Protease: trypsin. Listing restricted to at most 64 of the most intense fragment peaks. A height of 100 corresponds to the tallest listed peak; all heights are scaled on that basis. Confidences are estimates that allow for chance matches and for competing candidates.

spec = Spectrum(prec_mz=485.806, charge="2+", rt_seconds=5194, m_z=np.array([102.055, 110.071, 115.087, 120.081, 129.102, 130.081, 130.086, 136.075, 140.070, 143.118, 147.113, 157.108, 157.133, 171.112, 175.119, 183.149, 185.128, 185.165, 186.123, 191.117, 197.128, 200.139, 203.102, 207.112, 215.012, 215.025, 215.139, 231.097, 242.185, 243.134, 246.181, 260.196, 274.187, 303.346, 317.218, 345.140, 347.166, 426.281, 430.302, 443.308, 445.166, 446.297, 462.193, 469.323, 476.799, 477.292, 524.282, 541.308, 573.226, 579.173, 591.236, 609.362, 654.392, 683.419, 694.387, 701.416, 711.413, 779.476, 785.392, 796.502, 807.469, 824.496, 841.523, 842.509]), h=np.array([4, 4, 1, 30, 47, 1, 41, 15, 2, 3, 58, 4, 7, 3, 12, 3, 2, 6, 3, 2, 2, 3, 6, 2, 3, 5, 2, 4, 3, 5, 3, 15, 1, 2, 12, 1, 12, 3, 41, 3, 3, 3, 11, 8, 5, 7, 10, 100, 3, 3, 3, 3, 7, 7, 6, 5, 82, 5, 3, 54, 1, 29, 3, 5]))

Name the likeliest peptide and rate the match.
#1 RLGVDLGLK [almost certain, 99%]

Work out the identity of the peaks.
y1-H2O: 129.102
y1-NH3: 130.086
int LG-CO: 143.118
y1: 147.113
int LG: 171.112
y2-H2O: 242.185
y2: 260.196
y3: 317.218
b4: 426.281
y4: 430.302
precursor-H2O^2+: 476.799
precursor-NH3^2+: 477.292
b5-NH3: 524.282
b5: 541.308
b6: 654.392
a7: 683.419
b7-NH3: 694.387
y7: 701.416
b7: 711.413
a8: 796.502
b8-NH3: 807.469
b8: 824.496